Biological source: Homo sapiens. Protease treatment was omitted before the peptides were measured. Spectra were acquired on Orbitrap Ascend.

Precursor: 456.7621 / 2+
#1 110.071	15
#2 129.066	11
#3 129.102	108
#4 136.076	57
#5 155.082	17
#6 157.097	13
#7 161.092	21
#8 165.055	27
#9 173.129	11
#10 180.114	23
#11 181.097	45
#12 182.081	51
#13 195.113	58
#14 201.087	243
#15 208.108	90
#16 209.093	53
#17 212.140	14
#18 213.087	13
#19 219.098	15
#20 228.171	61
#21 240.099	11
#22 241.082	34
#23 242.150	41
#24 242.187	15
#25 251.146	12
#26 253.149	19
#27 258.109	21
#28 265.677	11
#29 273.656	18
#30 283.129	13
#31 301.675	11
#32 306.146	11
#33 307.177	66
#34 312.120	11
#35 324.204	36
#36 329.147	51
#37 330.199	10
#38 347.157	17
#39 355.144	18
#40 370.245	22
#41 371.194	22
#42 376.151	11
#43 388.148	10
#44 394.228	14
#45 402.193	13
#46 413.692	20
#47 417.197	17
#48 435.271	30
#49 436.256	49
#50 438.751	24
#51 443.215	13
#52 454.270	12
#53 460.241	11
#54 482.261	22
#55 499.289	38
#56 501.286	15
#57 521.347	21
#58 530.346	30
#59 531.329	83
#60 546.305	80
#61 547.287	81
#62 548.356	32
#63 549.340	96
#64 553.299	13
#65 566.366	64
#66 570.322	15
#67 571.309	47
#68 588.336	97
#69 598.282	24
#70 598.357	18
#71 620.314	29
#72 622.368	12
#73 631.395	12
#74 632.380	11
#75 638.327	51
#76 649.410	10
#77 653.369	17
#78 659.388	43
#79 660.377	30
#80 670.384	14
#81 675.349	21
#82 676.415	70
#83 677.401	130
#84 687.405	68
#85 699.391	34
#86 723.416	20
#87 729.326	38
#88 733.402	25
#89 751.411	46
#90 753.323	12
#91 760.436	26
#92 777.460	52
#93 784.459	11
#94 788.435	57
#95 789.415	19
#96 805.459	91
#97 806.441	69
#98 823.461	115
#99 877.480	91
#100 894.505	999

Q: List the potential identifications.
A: QPVKLQEA (99%)

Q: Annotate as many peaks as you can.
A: y2-H2O = 201.087, b2-H2O = 208.108, b2-NH3 = 209.093, y2 = 219.098, b3-H2O = 307.177, y3-H2O = 329.147, y3 = 347.157, int KLQ = 370.245, int LQE = 371.194, b4-H2O = 435.271, b4-NH3 = 436.256, y4-NH3 = 443.215, y4 = 460.241, int KLQE = 499.289, b5-H2O = 548.356, b5-NH3 = 549.340, b5 = 566.366, y5-H2O = 570.322, y5-NH3 = 571.309, y5 = 588.336, y6-NH3 = 670.384, b6-H2O = 676.415, b6-NH3 = 677.401, y6 = 687.405, y7 = 784.459, b7-H2O = 805.459, b7-NH3 = 806.441

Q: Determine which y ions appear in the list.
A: y2, y3, y4, y5, y6 and y7.

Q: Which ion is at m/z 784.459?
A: Assignment for m/z 784.459: y7, i.e. the last 7 residues (PVKLQEA), charge 1+.